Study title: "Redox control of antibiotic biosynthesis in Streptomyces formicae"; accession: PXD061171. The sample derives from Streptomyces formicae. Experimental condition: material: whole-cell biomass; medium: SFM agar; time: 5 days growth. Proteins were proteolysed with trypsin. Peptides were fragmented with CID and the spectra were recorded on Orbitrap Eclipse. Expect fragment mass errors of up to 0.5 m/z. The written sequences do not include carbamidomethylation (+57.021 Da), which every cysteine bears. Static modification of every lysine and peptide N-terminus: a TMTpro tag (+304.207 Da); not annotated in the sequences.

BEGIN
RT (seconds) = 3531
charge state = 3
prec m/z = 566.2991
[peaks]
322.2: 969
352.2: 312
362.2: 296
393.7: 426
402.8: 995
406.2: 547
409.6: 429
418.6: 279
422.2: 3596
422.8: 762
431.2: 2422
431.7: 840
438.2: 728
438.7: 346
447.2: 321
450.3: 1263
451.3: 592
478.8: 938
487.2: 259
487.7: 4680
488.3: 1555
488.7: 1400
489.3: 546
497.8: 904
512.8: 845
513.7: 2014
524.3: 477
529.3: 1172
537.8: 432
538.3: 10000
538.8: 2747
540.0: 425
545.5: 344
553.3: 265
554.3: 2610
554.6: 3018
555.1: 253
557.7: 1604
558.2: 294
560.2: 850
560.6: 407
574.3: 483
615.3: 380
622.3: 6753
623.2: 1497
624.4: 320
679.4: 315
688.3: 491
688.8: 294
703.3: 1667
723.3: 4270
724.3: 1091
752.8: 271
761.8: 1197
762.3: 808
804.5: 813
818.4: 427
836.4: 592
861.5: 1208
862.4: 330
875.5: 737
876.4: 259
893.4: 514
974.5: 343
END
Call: TPAETGLTGDQFR
Confidence: 0.99
Other possibilities: nothing close
Cleavages seen: 10 of 12
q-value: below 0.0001
Precursor neutral mass: 1695.875 Da
Order not fixed by the main ion series: P2-A3, G9-D10
Fragment assignments:
m/z 322.2: y(2)+
m/z 362.2: y(6)++
m/z 406.2: b(1)+
m/z 422.2: b(6)-H2O++
m/z 431.2: b(6)++
m/z 447.2: y(8)++
m/z 450.3: y(3)+
m/z 478.8: b(7)-H2O++
m/z 487.7: b(7)++
m/z 497.8: y(9)++
m/z 529.3: b(8)-H2O++
m/z 538.3: b(8)++
m/z 557.7: b(9)-H2O++
m/z 560.2: p-H2O+++
m/z 574.3: b(3)+
m/z 622.3: y(5)+
m/z 623.2: y(5)+ M+1
m/z 703.3: b(4)+
m/z 723.3: y(6)+
m/z 724.3: y(6)+ M+1
m/z 761.8: b(12)++
m/z 804.5: b(5)+
m/z 818.4: y(7)-H2O+
m/z 836.4: y(7)+
m/z 861.5: b(6)+
m/z 862.4: b(6)+ M+1
m/z 893.4: y(8)+
m/z 974.5: b(7)+